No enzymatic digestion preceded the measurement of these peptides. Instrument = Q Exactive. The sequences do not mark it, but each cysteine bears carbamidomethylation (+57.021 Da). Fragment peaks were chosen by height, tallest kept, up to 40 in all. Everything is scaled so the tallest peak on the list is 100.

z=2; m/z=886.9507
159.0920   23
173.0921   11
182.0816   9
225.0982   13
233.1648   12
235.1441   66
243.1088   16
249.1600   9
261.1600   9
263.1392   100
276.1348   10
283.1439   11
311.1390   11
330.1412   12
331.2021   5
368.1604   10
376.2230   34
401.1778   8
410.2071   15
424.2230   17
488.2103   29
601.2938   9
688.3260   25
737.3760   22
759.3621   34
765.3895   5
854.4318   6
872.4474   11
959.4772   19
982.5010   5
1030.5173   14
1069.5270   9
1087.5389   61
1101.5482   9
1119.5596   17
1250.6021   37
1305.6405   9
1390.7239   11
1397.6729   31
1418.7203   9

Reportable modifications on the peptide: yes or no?
No modification to report.

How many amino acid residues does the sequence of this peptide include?
Residue count: 17.

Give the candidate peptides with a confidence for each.
VYIFYGASIASLSASHS [99%]

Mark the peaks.
243.1088 (y2); 330.1412 (y3); 401.1778 (y4); 488.2103 (y5); 601.2938 (y6); 688.3260 (y7); 759.3621 (y8); 872.4474 (y9); 959.4772 (y10); 1030.5173 (y11); 1087.5389 (y12); 1250.6021 (y13); 1397.6729 (y14); 263.1392 (b2); 376.2230 (b3); 225.0982 (y2-H2O); 854.4318 (y9-H2O); 1069.5270 (y12-H2O); 235.1441 (a2); 233.1648 (int. IF-CO); 261.1600 (int. IF); 283.1439 (int. FY-CO); 311.1390 (int. FY); 368.1604 (int. FYG); 424.2230 (int. YIF)